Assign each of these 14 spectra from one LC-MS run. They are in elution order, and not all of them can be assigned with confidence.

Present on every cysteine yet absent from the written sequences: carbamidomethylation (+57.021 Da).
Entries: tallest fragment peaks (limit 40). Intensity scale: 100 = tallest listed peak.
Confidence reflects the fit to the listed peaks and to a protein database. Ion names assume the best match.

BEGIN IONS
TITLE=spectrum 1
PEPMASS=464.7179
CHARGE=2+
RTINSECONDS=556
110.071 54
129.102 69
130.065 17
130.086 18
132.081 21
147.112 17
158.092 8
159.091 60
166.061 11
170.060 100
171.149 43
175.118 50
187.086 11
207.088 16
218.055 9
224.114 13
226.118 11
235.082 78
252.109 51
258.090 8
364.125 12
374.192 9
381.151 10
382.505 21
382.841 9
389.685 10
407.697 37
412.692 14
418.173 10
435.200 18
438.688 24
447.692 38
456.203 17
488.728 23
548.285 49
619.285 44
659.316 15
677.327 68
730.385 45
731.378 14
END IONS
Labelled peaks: 110.071: imm H, 158.092: y1-NH3, 175.118: y1, 224.114: a2, 235.082: b2-NH3, 252.109: b2, 364.125: b3-NH3, 381.151: b3, 407.697: y6²⁺, 418.173: y3-NH3, 435.200: y3, 456.203: parent-NH3²⁺, 548.285: y4, 659.316: y5-H2O, 677.327: y5
Suggested sequence: NHEIMER
Posterior probability: 99%
Elemental formula: C37H61N13O13S
Bond coverage: 5 of 6
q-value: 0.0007
Precursor neutral mass: 927.421 Da
Order taken from the database: M5-E6

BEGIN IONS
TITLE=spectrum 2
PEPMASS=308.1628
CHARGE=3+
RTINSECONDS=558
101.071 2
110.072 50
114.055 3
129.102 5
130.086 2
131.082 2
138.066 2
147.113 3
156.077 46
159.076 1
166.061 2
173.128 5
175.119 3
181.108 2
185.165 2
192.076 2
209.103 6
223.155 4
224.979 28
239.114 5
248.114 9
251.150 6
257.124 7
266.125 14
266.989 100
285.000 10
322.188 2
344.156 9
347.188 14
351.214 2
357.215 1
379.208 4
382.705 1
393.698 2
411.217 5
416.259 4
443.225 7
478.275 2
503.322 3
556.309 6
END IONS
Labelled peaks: 101.071: imm Q, 110.072: imm H, 129.102: y1-H2O, 130.086: y1-NH3, 147.113: y1, 239.114: b4-H2O²⁺, 248.114: b2-H2O, 266.125: b2, 411.217: y4-NH3, 556.309: y5
Suggested sequence: HQTQPSPK
Posterior probability: 55%
Close rivals: TQRATAM[Oxidation]K 10%
More than one sequence is compatible with the scan.
Precursor neutral mass: 921.467 Da

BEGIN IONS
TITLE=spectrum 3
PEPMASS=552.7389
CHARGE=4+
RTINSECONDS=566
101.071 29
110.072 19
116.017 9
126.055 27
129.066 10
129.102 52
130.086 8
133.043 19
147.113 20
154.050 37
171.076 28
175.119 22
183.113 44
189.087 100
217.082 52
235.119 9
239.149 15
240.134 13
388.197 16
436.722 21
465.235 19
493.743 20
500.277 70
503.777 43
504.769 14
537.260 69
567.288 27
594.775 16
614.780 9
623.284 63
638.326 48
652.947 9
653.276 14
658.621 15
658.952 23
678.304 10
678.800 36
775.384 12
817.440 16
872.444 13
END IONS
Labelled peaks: 101.071: imm Q, 110.072: imm H, 133.043: imm C(cam), 175.119: y1, 189.087: a2, 217.082: b2, 235.119: PH internal, 388.197: y6²⁺, 436.722: y7²⁺, 465.235: y8²⁺, 493.743: y9²⁺, 537.260: y10²⁺, 567.288: y4, 594.775: y11²⁺, 623.284: y12²⁺, 638.326: y5, 678.304: y13-H2O²⁺, 678.800: y13-NH3²⁺, 775.384: y6, 872.444: y7
Suggested sequence: SEQKDSCQGDSGGPHATQYR
Posterior probability: 99%
Elemental formula: C87H134N30O36S
Bond coverage: 11 of 19
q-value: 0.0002
Precursor neutral mass: 2206.926 Da
Order taken from the database: S1-E2, Q3-Q8, T17-Y19

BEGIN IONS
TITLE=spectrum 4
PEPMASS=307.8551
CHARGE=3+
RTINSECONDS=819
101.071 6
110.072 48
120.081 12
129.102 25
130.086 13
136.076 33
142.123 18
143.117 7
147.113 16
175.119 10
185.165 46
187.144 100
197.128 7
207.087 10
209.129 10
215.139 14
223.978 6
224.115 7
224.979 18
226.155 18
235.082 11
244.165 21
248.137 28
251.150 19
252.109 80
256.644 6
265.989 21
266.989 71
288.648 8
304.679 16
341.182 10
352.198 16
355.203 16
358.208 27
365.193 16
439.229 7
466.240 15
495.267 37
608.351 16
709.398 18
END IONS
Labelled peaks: 110.072: imm H, 129.102: y1-H2O, 130.086: y1-NH3, 147.113: y1, 185.165: a2, 226.155: y2-H2O, 244.165: y2, 248.137: y4²⁺, 304.679: y5²⁺, 341.182: y3-NH3, 352.198: TLH internal, 355.203: y6²⁺, 358.208: y3, 365.193: LHN internal, 466.240: TLHN internal, 495.267: y4, 608.351: y5, 709.398: y6
Suggested sequence: VITLHNPK
Posterior probability: 99%
Elemental formula: C42H72N12O11
Bond coverage: 6 of 7
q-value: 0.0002
Precursor neutral mass: 920.543 Da
Order taken from the database: V1-I2

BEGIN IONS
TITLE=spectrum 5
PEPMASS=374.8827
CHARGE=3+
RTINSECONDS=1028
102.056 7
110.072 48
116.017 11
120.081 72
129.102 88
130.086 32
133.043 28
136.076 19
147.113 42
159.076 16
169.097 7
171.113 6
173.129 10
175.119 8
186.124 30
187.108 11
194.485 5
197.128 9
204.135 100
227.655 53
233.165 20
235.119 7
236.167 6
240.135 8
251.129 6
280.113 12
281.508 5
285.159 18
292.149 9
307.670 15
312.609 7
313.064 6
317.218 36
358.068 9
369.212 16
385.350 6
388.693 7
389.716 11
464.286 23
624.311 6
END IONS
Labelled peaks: 102.056: imm E, 120.081: imm F, 129.102: b2²⁺, 130.086: y1-NH3, 133.043: imm C(cam), 147.113: y1, 171.113: LG internal, 186.124: y2-H2O, 187.108: y2-NH3, 204.135: y2, 317.218: y3, 369.212: parent-NH3³⁺, 464.286: y4, 624.311: y5
Suggested sequence: KKEICFLGK
Posterior probability: 99%
Elemental formula: C51H87N13O13S
Bond coverage: 6 of 8
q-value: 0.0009
Precursor neutral mass: 1121.626 Da
Order taken from the database: E3-I4

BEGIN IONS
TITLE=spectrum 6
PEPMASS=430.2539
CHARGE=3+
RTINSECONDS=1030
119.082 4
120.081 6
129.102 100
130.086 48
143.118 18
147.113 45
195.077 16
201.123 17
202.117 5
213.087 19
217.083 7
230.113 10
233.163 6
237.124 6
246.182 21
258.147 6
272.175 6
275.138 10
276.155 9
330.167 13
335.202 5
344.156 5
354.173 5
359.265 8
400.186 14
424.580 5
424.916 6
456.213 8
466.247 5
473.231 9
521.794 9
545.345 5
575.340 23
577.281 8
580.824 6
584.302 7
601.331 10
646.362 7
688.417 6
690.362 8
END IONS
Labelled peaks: 129.102: y1-H2O, 130.086: y1-NH3, 147.113: y1, 237.124: b4²⁺, 246.182: y2, 330.167: ITD internal, 359.265: y3, 424.580: parent-NH3³⁺, 424.916: parent-NH3³⁺ M+1, 456.213: b4-NH3, 473.231: b4, 521.794: y9-NH3²⁺, 575.340: y5, 580.824: y10²⁺, 584.302: b5-NH3, 601.331: b5, 688.417: y6
Suggested sequence: KTQDKITDIVK
Posterior probability: 99%
Elemental formula: C56H101N15O19
Bond coverage: 7 of 10
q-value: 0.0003
Precursor neutral mass: 1287.740 Da
Order taken from the database: T2-D4, T7-D8

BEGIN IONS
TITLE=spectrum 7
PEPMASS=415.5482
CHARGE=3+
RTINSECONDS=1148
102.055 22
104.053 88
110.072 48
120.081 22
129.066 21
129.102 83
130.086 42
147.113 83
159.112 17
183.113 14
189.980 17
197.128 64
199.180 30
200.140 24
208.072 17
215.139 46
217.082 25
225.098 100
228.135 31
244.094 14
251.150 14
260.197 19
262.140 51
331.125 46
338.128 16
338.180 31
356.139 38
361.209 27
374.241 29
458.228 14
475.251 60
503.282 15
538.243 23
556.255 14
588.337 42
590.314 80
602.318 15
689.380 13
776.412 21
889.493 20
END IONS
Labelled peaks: 102.055: imm E, 104.053: imm M, 110.072: imm H, 129.102: y1-H2O, 130.086: y1-NH3, 147.113: y1, 260.197: y2, 331.125: SEN internal, 338.128: b3-H2O, 338.180: SHL internal, 356.139: b3, 374.241: y3, 503.282: y4, 538.243: b5-H2O, 556.255: b5, 590.314: y5, 689.380: y6, 776.412: y7, 889.493: y8
Suggested sequence: MSHLSVSENIK
Posterior probability: 99%
Elemental formula: C52H89N15O18S
Bond coverage: 8 of 10
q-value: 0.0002
Precursor neutral mass: 1243.623 Da
Order taken from the database: M1-H3

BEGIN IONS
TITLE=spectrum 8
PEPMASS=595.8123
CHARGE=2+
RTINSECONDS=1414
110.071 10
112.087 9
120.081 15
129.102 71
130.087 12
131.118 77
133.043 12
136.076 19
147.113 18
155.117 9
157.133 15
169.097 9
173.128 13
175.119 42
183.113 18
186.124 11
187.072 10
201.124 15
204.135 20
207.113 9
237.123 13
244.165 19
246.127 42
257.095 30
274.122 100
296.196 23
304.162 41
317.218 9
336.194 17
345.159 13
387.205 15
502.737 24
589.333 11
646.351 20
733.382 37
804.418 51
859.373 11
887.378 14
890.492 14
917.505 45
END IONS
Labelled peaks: 129.102: y1-H2O, 130.087: y1-NH3, 133.043: imm C(cam), 147.113: y1, 186.124: y2-H2O, 204.135: y2, 246.127: a2, 274.122: b2, 317.218: y3, 345.159: CLA internal, 387.205: b3, 589.333: y6, 646.351: y7, 733.382: y8, 804.418: y9, 917.505: y10
Suggested sequence: LCLASGGTNIGK
Posterior probability: 99%
Elemental formula: C49H87N15O17S
Bond coverage: 8 of 11
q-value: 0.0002
Precursor neutral mass: 1189.610 Da
Order taken from the database: L1-C2, G7-N9

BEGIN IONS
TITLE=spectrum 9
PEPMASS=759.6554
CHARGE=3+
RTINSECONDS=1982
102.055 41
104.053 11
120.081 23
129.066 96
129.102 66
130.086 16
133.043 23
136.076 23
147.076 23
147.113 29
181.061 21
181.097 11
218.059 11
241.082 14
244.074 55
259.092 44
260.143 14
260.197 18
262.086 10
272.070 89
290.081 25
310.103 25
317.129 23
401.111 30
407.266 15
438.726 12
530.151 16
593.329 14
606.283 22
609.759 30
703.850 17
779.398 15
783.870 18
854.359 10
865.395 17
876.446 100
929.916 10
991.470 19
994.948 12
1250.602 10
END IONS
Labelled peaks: 102.055: a1, 104.053: imm M, 120.081: imm F, 129.102: y1-H2O, 130.086: y1-NH3, 133.043: imm C(cam), 136.076: imm Y, 147.113: y1, 218.059: CG internal, 241.082: EE-H2O internal, 259.092: EE internal, 260.143: y4-NH3²⁺, 260.197: y2, 262.086: a2, 272.070: b2-H2O, 290.081: b2, 317.129: CGV internal, 401.111: b3-H2O, 407.266: y3, 438.726: y8²⁺, 530.151: b4-H2O, 593.329: y5, 703.850: y13²⁺, 779.398: y7, 783.870: y14²⁺, 865.395: y15²⁺, 876.446: y8, 929.916: y16²⁺, 991.470: y9, 1250.602: y11
Suggested sequence: ECEEYCGVMKDPGEGEFLK
Posterior probability: 99%
Elemental formula: C96H145N23O35S3
Bond coverage: 13 of 18
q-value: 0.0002
Precursor neutral mass: 2275.944 Da
Order taken from the database: E1-C2, G7-V8, M9-K10, G13-E14, G15-E16

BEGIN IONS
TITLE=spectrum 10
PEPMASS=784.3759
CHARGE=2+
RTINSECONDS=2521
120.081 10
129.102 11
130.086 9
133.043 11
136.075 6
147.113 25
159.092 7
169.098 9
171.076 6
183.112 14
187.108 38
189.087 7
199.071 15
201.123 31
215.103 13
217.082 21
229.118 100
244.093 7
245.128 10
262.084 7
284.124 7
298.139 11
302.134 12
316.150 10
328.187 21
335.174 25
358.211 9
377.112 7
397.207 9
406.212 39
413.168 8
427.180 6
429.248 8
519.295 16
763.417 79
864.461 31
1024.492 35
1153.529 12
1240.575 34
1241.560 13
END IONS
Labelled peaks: 120.081: imm F, 129.102: y1-H2O, 130.086: y1-NH3, 133.043: imm C(cam), 147.113: y1, 169.098: VS-H2O internal, 187.108: VS internal, 189.087: SE-CO internal, 199.071: SE-H2O internal, 201.123: a2, 215.103: DV internal, 217.082: SE internal, 229.118: b2, 245.128: PF internal, 262.084: CT internal, 284.124: DVS-H2O internal, 298.139: VSE-H2O internal, 302.134: DVS internal, 316.150: VSE internal, 328.187: b3, 335.174: y3, 358.211: PFL internal, 377.112: SEC internal, 397.207: b4-H2O, 406.212: y4, 429.248: PFLA internal, 519.295: y5, 763.417: y7, 864.461: y8, 1024.492: y9, 1153.529: y10, 1240.575: y11
Suggested sequence: IDVSECTPFLAGMK
Posterior probability: 99%
Elemental formula: C68H110N16O22S2
Bond coverage: 10 of 13
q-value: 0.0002
Precursor neutral mass: 1566.737 Da
Order taken from the database: I1-D2, P8-F9, G12-M13

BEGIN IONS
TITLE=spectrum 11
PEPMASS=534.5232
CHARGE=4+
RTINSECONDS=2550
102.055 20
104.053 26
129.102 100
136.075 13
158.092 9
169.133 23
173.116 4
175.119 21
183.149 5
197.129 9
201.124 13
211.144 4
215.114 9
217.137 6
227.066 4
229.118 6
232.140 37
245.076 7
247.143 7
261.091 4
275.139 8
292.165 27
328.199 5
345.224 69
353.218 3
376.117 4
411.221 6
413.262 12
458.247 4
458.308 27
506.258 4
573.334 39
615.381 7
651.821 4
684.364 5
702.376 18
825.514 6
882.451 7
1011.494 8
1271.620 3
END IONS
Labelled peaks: 102.055: imm E, 104.053: imm M, 136.075: imm Y, 158.092: y1-NH3, 169.133: PV-CO internal, 173.116: y3²⁺, 175.119: y1, 197.129: PV internal, 201.124: DL-CO internal, 215.114: y2-NH3, 227.066: DE-H2O internal, 229.118: DL internal, 232.140: y2, 245.076: DE internal, 261.091: EM internal, 275.139: b2-NH3, 292.165: b2, 328.199: y3-NH3, 345.224: y3, 376.117: DEM internal, 411.221: PVVD internal, 458.308: y4, 573.334: y5, 684.364: b6-H2O, 702.376: b6
Suggested sequence: YKPVVDKDLDEMEDILGR
Posterior probability: 85%
Elemental formula: C93H151N23O32S
Bond coverage: 7 of 17
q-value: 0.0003
Precursor neutral mass: 2134.064 Da
Order taken from the database: Y1-K2, P3-D6, K7-E13

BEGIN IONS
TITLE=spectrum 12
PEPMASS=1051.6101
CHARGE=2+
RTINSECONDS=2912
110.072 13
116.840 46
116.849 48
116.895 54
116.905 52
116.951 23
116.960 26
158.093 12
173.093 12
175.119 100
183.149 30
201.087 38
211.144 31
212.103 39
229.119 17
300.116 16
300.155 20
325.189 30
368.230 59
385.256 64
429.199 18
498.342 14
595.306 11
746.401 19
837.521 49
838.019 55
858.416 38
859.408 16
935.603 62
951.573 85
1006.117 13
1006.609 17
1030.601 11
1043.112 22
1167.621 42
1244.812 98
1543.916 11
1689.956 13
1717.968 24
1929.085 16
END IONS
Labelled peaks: 158.093: y1-NH3, 173.093: a2, 175.119: y1, 183.149: PL-CO internal, 201.087: b2, 211.144: PL internal, 212.103: PN internal, 229.119: EV internal, 300.155: b3, 325.189: PNI internal, 368.230: y3-NH3, 385.256: y3, 429.199: b4, 498.342: y4, 746.401: b13²⁺, 837.521: y14²⁺, 838.019: y14²⁺ M+1, 858.416: b7, 935.603: y8, 951.573: y16²⁺, 1167.621: b10, 1244.812: y11, 1543.916: y13-NH3, 1717.968: b15
Suggested sequence: AEVELCRPLVPNIIIPIR
Posterior probability: 99%
Elemental formula: C95H164N26O25S
Bond coverage: 9 of 17
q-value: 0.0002
Precursor neutral mass: 2101.206 Da
Order taken from the database: A1-E2, L5-R7, P8-V10, P11-I13, P16-I17

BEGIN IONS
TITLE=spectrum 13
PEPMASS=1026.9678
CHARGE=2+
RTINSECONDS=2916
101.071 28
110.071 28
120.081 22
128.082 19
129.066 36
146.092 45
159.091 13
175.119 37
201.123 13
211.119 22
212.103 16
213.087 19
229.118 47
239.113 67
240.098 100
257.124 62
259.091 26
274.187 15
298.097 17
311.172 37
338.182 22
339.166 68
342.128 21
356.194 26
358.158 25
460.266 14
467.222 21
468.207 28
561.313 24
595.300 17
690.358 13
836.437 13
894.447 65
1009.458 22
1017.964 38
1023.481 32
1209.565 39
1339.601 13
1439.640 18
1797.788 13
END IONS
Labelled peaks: 101.071: a1, 120.081: imm F, 159.091: imm W, 175.119: y1, 201.123: VE-CO internal, 229.118: VE internal, 239.113: b2-H2O, 240.098: b2-NH3, 257.124: b2, 259.091: EE internal, 274.187: y2, 338.182: b3-H2O, 339.166: b3-NH3, 356.194: b3, 358.158: VEE internal, 460.266: y3, 467.222: b4-H2O, 468.207: b4-NH3, 561.313: y4, 690.358: y5, 894.447: y7, 1017.964: parent-H2O²⁺, 1023.481: y8, 1209.565: y9
Suggested sequence: QQVEETEWEGFETWVR
Posterior probability: 99%
Elemental formula: C92H129N23O31
Bond coverage: 10 of 15
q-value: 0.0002
Precursor neutral mass: 2051.921 Da
Order taken from the database: E4-E7, G10-F11

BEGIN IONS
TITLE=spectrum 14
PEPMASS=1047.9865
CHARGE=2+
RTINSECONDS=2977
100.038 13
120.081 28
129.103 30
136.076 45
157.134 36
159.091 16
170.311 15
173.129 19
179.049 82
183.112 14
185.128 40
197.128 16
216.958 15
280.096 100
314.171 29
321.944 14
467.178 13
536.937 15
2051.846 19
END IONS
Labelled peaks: 120.081: imm F, 136.076: imm Y, 157.134: a2, 179.049: y1, 185.128: b2, 280.096: y2, 314.171: b3, 467.178: SDYT internal
Suggested sequence: ALEFTTGGGVFKEISDYTC
Posterior probability: 60%
Precursor neutral mass: 2093.958 Da

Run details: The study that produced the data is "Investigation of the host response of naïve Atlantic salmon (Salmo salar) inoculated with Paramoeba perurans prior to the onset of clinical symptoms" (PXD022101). The material is from Salmo salar. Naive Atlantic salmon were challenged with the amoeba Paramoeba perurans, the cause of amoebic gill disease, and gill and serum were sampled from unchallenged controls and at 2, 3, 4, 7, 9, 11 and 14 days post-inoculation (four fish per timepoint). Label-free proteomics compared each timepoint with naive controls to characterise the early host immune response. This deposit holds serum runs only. Conditions of this sample: material: blood serum. Digestion enzyme: trypsin. Mass spectrometer: Q Exactive. Fragmentation method: HCD.